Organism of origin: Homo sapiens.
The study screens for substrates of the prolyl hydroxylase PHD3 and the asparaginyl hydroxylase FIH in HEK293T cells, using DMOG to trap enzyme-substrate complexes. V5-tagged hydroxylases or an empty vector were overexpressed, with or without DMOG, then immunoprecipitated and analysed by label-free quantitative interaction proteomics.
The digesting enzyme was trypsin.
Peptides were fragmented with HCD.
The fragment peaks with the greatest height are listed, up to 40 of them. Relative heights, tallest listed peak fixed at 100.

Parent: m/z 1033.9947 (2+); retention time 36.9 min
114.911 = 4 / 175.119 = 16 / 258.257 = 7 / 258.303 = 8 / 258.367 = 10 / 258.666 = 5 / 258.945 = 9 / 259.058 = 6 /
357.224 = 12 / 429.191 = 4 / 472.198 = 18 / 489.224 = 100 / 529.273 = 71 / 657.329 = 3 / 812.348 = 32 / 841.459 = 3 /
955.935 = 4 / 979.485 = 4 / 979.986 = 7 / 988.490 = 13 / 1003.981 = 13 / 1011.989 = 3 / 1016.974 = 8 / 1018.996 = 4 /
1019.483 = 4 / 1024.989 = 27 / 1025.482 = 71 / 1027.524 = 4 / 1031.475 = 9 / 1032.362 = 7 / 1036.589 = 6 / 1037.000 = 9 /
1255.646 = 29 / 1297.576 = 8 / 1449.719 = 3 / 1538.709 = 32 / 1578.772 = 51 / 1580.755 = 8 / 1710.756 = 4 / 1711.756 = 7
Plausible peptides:
1) SIRGDQIAWVEGHEPGC[+57.0215]R (confidence 0.99)
Molecular formula: C87H135N29O28S
Explained intensity: 77%
Source protein: Prolyl hydroxylase EGLN2 (EGLN2, Q96KS0)
Position in protein: 234-251
Protein's organism: Homo sapiens
Annotation:
y4: 489.224
p-NH3 2+: 1025.482
b5: 529.273
b14: 1578.772
y13: 1538.709
y7: 812.348
b11: 1255.646
p-H2O 2+: 1024.989
y4-NH3: 472.198
y1: 175.119
b3: 357.224
y11: 1297.576
y15 13C: 1711.756
y15: 1710.756
b9: 1027.524
b13: 1449.719
b8: 841.459
b6: 657.329